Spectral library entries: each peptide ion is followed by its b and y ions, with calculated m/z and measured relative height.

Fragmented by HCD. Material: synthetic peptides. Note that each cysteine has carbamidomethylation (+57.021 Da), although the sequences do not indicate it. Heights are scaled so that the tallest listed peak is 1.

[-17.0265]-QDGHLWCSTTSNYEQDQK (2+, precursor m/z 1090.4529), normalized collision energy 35
mz=147.113 int=0.06 <y1>
mz=275.171 int=0.15 <y2>
mz=390.198 int=0.09 <y3>
mz=421.147 int=1.00 <b4>
mz=518.257 int=0.07 <y4>
mz=534.231 int=0.48 <b5>
mz=647.299 int=0.12 <y5>
mz=720.310 int=0.16 <b6>
mz=810.363 int=0.08 <y6>
mz=880.341 int=0.13 <b7>
mz=924.406 int=0.07 <y7>
mz=1011.438 int=0.05 <y8>
mz=1068.420 int=0.06 <b9>
mz=1213.533 int=0.06 <y10>
mz=1300.565 int=0.05 <y11>
mz=1370.543 int=0.07 <b12>
mz=1460.596 int=0.06 <y12>
mz=1646.675 int=0.08 <y13>

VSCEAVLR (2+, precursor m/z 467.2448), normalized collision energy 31
mz=175.119 int=0.19 <y1>
mz=187.108 int=0.16 <b2>
mz=288.203 int=0.14 <y2>
mz=347.138 int=0.01 <b3>
mz=374.195 int=0.15 <y6++>
mz=387.271 int=0.16 <y3>
mz=417.711 int=0.04 <y7++>
mz=458.309 int=0.58 <y4>
mz=547.218 int=0.03 <b5>
mz=587.351 int=0.67 <y5>
mz=747.382 int=0.80 <y6>
mz=834.414 int=1.00 <y7>

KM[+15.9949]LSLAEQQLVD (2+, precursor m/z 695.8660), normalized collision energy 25
mz=134.045 int=0.02 <y1>
mz=233.113 int=0.38 <y2>
mz=276.138 int=0.03 <b2>
mz=330.691 int=0.01 <b6++>
mz=346.197 int=0.08 <y3>
mz=389.222 int=0.09 <b3>
mz=395.212 int=0.06 <b7++>
mz=459.242 int=0.20 <b8++>
mz=474.256 int=0.06 <y4>
mz=476.254 int=0.06 <b4>
mz=523.271 int=1.00 <b9++>
mz=579.813 int=0.94 <b10++>
mz=589.338 int=0.17 <b5>
mz=602.314 int=0.05 <y5>
mz=629.347 int=0.27 <b11++>
mz=660.375 int=0.22 <b6>
mz=731.357 int=0.02 <y6>
mz=789.417 int=0.18 <b7>
mz=802.394 int=0.02 <y7>
mz=915.478 int=0.01 <y8>
mz=917.476 int=0.15 <b8>
mz=1045.535 int=0.38 <b9>
mz=1158.619 int=0.37 <b10>

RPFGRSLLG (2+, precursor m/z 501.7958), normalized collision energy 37
mz=189.123 int=0.17 <y2>
mz=254.161 int=0.03 <b2>
mz=307.680 int=0.14 <b5++>
mz=351.196 int=0.11 <b6++>
mz=401.230 int=0.02 <b3>
mz=407.738 int=0.09 <b7++>
mz=423.745 int=0.18 <y8++>
mz=458.251 int=0.09 <b4>
mz=464.280 int=0.09 <b8++>
mz=602.362 int=0.14 <y6>
mz=614.352 int=0.02 <b5>
mz=749.430 int=0.29 <y7>
mz=846.483 int=1.00 <y8>

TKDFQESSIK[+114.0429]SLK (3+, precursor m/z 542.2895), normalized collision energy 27
mz=147.113 int=0.34 <y1>
mz=173.092 int=0.02 <b3++>
mz=230.150 int=0.18 <b2>
mz=260.197 int=0.08 <y2>
mz=295.187 int=0.05 <y4++>
mz=310.656 int=0.10 <b5++>
mz=345.177 int=0.08 <b3>
mz=347.229 int=0.39 <y3>
mz=351.729 int=0.11 <y5++>
mz=375.177 int=0.19 <b6++>
mz=395.245 int=0.15 <y6++>
mz=418.693 int=0.08 <b7++>
mz=438.761 int=0.14 <y7++>
mz=492.245 int=0.26 <b4>
mz=503.282 int=0.07 <y8++>
mz=567.312 int=0.10 <y9++>
mz=589.367 int=1.00 <y4>
mz=620.304 int=0.25 <b5>
mz=639.820 int=0.05 <b10++>
mz=640.846 int=0.06 <y10++>
mz=698.359 int=0.22 <y11++>
mz=702.451 int=0.43 <y5>
mz=749.346 int=0.30 <b6>
mz=762.407 int=0.08 <y12++>
mz=789.483 int=0.68 <y6>
mz=836.378 int=0.11 <b7>
mz=876.515 int=0.57 <y7>
mz=923.411 int=0.23 <b8>
mz=1005.557 int=0.26 <y8>
mz=1036.495 int=0.08 <b9>

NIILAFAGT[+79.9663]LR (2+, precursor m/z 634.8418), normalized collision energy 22
mz=175.119 int=0.18 <y1>
mz=228.134 int=0.76 <b2>
mz=288.203 int=0.11 <y2>
mz=341.218 int=0.85 <b3>
mz=454.302 int=0.38 <b4>
mz=469.217 int=0.05 <y3>
mz=521.278 int=0.19 <y9++>
mz=525.340 int=0.31 <b5>
mz=526.238 int=0.34 <y4>
mz=597.276 int=0.32 <y5>
mz=672.408 int=0.18 <b6>
mz=743.445 int=0.12 <b7>
mz=744.344 int=0.69 <y6>
mz=815.381 int=0.89 <y7>
mz=928.465 int=1.00 <y8>
mz=1041.549 int=0.86 <y9>

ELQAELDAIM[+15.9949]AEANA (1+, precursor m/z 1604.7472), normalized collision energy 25
mz=622.250 int=0.17 <y6>
mz=684.356 int=0.10 <b6>
mz=735.334 int=0.15 <y7>
mz=799.383 int=0.12 <b7>
mz=806.371 int=0.13 <y8>
mz=870.420 int=0.44 <b8>
mz=921.398 int=0.12 <y9>
mz=983.504 int=1.00 <b9>
mz=1034.482 int=0.13 <y10>
mz=1130.540 int=0.51 <b10>
mz=1163.525 int=0.09 <y11>
mz=1201.577 int=0.44 <b11>
mz=1330.620 int=0.71 <b12>
mz=1401.657 int=0.53 <b13>
mz=1515.700 int=0.27 <b14>

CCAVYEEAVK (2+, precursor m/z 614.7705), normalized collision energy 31
mz=147.113 int=0.25 <y1>
mz=246.181 int=0.16 <y2>
mz=317.218 int=0.18 <y3>
mz=321.069 int=0.53 <b2>
mz=392.106 int=0.68 <b3>
mz=446.261 int=0.20 <y4>
mz=491.174 int=0.16 <b4>
mz=534.755 int=0.03 <y9++>
mz=575.304 int=0.21 <y5>
mz=654.237 int=0.03 <b5>
mz=738.367 int=0.86 <y6>
mz=783.280 int=0.02 <b6>
mz=837.435 int=0.58 <y7>
mz=908.472 int=1.00 <y8>
mz=912.323 int=0.02 <b7>
mz=983.360 int=0.02 <b8>
mz=1068.503 int=0.19 <y9>

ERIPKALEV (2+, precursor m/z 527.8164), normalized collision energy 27
mz=118.086 int=0.03 <y1>
mz=247.129 int=0.19 <y2>
mz=286.151 int=0.08 <b2>
mz=348.214 int=0.06 <b6++>
mz=360.213 int=0.08 <y3>
mz=399.235 int=0.24 <b3>
mz=404.756 int=0.34 <b7++>
mz=431.250 int=0.04 <y4>
mz=463.295 int=0.28 <y8++>
mz=469.277 int=1.00 <b8++>
mz=559.345 int=0.01 <y5>
mz=624.383 int=0.34 <b5>
mz=656.398 int=0.10 <y6>
mz=695.420 int=0.31 <b6>
mz=769.482 int=0.06 <y7>
mz=808.504 int=0.54 <b7>
mz=937.547 int=0.04 <b8>

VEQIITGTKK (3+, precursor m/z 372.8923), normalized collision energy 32
mz=147.113 int=0.16 <y1>
mz=217.142 int=0.02 <y4++>
mz=229.118 int=0.29 <b2>
mz=267.666 int=0.06 <y5++>
mz=275.208 int=0.23 <y2>
mz=324.208 int=0.03 <y6++>
mz=357.177 int=0.75 <b3>
mz=376.255 int=0.10 <y3>
mz=433.277 int=0.39 <y4>
mz=470.261 int=0.11 <b4>
mz=534.325 int=1.00 <y5>
mz=647.409 int=0.42 <y6>
mz=760.493 int=0.16 <y7>

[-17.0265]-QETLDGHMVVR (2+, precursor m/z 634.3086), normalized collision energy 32
mz=175.119 int=0.48 <y1>
mz=241.082 int=0.09 <b2>
mz=274.187 int=0.32 <y2>
mz=321.181 int=0.22 <y5++>
mz=342.130 int=0.43 <b3>
mz=349.692 int=0.39 <y6++>
mz=373.256 int=0.39 <y3>
mz=407.205 int=0.33 <y7++>
mz=455.214 int=0.09 <b4>
mz=463.747 int=0.28 <y8++>
mz=504.296 int=0.68 <y4>
mz=514.271 int=0.28 <y9++>
mz=570.241 int=0.03 <b5>
mz=578.793 int=0.01 <y10++>
mz=641.355 int=0.32 <y5>
mz=698.377 int=0.90 <y6>
mz=764.321 int=0.22 <b7>
mz=813.404 int=1.00 <y7>
mz=895.361 int=0.12 <b8>
mz=926.488 int=0.15 <y8>
mz=994.430 int=0.12 <b9>
mz=1027.535 int=0.05 <y9>
mz=1093.498 int=0.05 <b10>

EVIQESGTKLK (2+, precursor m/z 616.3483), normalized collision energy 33
mz=147.113 int=0.16 <y1>
mz=229.118 int=1.00 <b2>
mz=260.197 int=0.13 <y2>
mz=317.200 int=0.01 <y6++>
mz=342.202 int=0.11 <b3>
mz=388.292 int=0.12 <y3>
mz=445.751 int=0.16 <y8++>
mz=470.261 int=0.04 <b4>
mz=489.340 int=0.06 <y4>
mz=502.293 int=0.44 <y9++>
mz=546.361 int=0.19 <y5>
mz=551.827 int=0.06 <y10++>
mz=633.393 int=0.54 <y6>
mz=762.436 int=0.72 <y7>
mz=890.494 int=0.56 <y8>
mz=1003.578 int=0.45 <y9>
mz=1085.584 int=0.02 <b10>